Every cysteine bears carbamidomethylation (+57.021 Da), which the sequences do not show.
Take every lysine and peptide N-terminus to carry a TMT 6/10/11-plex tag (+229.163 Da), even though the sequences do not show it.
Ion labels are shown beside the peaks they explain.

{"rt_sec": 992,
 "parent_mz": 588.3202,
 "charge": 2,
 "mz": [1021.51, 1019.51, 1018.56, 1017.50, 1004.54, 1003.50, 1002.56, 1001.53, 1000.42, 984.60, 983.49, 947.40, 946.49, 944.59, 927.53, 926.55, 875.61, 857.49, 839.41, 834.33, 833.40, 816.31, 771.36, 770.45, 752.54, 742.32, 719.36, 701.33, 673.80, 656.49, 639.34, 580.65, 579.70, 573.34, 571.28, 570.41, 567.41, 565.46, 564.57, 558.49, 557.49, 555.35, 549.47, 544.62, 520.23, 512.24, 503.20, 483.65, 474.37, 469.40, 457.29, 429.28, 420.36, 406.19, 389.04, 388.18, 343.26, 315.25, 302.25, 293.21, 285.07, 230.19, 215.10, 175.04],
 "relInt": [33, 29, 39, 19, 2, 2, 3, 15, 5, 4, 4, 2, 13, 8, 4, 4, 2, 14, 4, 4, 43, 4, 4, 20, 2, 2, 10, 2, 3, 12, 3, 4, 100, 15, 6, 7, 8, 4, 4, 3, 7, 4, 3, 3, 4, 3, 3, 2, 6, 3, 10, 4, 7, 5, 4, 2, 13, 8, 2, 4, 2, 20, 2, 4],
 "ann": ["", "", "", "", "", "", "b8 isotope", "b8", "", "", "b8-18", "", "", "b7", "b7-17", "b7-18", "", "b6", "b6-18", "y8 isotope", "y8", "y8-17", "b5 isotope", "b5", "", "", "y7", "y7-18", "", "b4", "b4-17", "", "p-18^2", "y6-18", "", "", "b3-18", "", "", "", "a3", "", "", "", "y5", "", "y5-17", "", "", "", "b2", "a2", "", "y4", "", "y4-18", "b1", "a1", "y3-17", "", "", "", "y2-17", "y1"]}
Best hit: LNQANSSGR 0.99
Modifications: only the fixed ones | Elemental formula: C44[13C]4H83N16[15N]O17 | Mass error: +0.1 ppm | Cleavages seen: 7 of 8 | Protein: Centrosomal protein of 41 kDa (CEP41, Q9BYV8) | Organism: Homo sapiens

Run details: The material is from Homo sapiens. Sample details: fraction: 17. Proteolysis was carried out with trypsin. Instrument = Orbitrap Fusion Lumos; fragmentation = CID. Fragments were measured at unit resolution, so match them within 0.5 m/z.